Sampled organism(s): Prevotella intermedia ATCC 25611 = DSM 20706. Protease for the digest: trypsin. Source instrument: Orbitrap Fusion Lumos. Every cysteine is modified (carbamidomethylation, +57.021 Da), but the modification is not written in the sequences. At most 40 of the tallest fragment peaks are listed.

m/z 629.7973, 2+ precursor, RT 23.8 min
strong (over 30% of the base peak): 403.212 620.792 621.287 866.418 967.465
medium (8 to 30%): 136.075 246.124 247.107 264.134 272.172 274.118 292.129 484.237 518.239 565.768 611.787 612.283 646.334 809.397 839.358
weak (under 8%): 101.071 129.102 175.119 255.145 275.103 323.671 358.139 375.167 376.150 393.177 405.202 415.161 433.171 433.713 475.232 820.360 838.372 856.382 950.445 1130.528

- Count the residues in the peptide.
  Residues: 10.

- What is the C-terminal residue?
  Arginine, R.

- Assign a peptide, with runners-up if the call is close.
  QYTGYKDMPR - 99%

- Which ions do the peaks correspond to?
  621.287: precursor-NH3 2+
967.465: y8
620.792: precursor-H2O 2+
403.212: y3
866.418: y7
646.334: y5
264.134: a2
484.237: y8 2+
518.239: y4
272.172: y2
274.118: b2-H2O
839.358: b7-NH3
136.075: imm. Y
565.768: y9 2+
809.397: y6
292.129: b2
175.119: y1
433.171: b4-NH3
1130.528: y9
838.372: b7-H2O
376.150: b3-NH3
433.713: y7 2+
255.145: y2-NH3
375.167: b3-H2O
275.103: b2-NH3
393.177: b3
475.232: y8-H2O 2+
405.202: y6 2+
950.445: y8-NH3
101.071: a1
323.671: y5 2+
856.382: b7

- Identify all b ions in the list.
  b2, b3 and b7.